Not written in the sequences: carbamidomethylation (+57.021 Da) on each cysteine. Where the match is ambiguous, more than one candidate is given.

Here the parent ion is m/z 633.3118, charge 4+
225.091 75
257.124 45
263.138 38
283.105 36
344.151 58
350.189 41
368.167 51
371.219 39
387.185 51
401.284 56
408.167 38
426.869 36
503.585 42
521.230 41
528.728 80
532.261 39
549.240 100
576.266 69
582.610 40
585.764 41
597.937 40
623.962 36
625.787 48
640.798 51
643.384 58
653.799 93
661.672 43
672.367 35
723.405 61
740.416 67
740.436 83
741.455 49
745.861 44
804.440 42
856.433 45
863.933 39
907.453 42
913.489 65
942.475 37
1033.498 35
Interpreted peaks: 401.284 y3 +LLR, 643.384 y5 +NQ, 740.436 y6 +P, 863.933 y15^2, 907.453 y16^2 +S, 549.240 b4, 528.728 b9^2, 653.799 b11^2 +LH, 745.861 b13^2 +LA, 723.405 y6-17, 672.367 y12-18^2, 368.167 b3-18, 576.266 b10-18^2, 257.124 internal AQG
Candidate: HFTYPASHDLHLAQGDPNQLLR [fairly confident, 90%]
Share of listed intensity explained: 42%
Bond coverage: 9 of 21
Neutral mass: 2529.218 Da

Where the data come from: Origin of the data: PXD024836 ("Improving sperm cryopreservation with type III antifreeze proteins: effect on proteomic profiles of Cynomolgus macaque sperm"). Sample conditions: organism: Macaca fascicularis; material: sperm. Digestion of the proteins employed trypsin. MS used: timsTOF Pro.